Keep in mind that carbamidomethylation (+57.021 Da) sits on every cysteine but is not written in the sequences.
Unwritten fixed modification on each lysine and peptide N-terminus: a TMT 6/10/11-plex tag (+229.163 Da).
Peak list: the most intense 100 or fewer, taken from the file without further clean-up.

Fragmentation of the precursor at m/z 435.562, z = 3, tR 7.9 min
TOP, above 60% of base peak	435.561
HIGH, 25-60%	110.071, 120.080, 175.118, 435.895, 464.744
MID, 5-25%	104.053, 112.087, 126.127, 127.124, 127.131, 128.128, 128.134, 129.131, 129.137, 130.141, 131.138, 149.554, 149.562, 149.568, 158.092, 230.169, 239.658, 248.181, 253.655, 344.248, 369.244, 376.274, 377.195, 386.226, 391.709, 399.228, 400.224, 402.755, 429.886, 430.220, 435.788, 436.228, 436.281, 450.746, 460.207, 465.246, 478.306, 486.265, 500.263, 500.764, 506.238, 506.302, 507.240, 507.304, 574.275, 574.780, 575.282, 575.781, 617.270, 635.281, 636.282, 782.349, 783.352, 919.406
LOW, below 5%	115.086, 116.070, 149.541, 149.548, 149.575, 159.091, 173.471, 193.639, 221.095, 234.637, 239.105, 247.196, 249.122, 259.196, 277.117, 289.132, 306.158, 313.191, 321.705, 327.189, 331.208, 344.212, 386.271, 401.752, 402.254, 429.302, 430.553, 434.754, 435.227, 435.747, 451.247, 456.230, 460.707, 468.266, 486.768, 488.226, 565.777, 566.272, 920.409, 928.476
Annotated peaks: y1 (175.12) | y2 (306.16) | y3 (377.20) | y4 (506.24) | y5 (635.28) | y6 (782.35) | y7 (919.41) | y7^2+ (460.21) | b1 (386.27) | b1^2+ (193.64) | b4^2+ (400.22) | b5 (928.48) | b5^2+ (464.74) | b6^2+ (500.26) | b7^2+ (565.78) | y1-17 (158.09) | y2-17 (289.13) | y4-18 (488.23) | y5-18 (617.27) | b2-17 (506.30) | b2-17^2+ (253.66) | b3-17^2+ (327.19) | b4-17^2+ (391.71) | b5-17^2+ (456.23) | p-17^3+ (429.89) | p^3+ (435.56) | FE-28 internal (249.12) | FE internal (277.12) | immonium M (104.05) | immonium H (110.07) | immonium R-17 (112.09) | immonium F (120.08) | cleaved tag (230.17) | tag reporter (126.13) | tag reporter (127.12) | tag reporter (127.13) | tag reporter (128.13) | tag reporter (128.13) | tag reporter (129.13) | tag reporter (129.14) | tag reporter (130.14) | tag reporter (131.14) | p-17^3+ iso1 (430.22) | p-17^3+ iso2 (430.55) | p^3+ iso1 (435.90) | p^3+ iso2 (436.23) | y7^2+ iso1 (460.71) | b5^2+ iso1 (465.25) | b6^2+ iso1 (500.76) | y4 iso1 (507.24) | b2-17 iso1 (507.30) | y5 iso1 (636.28) | y6 iso1 (783.35) | y7 iso1 (920.41)
ID: RHFEEAMR
Certainty: 99%
PTMs: only the fixed ones
Theoretical neutral mass: 1303.6658 Da
Share of listed intensity explained: 72%
Bond coverage: 7 of 7
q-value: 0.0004
Observed mass: 1303.664 Da
Order not fixed by the main ion series: none

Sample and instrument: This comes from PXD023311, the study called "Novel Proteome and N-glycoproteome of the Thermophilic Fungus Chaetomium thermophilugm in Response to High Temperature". This one is from Thermochaetoides thermophila. Recorded for this sample: strain: CGMCC 3.17990; material: mycelium; medium: CCM medium; time: 3 days growth; temperature: 30, 50 and 55 °C mixed in one TMT set; fraction: 2. Peptides were produced with trypsin as the protease. The instrument was Q Exactive Plus, and the fragmentation method was HCD.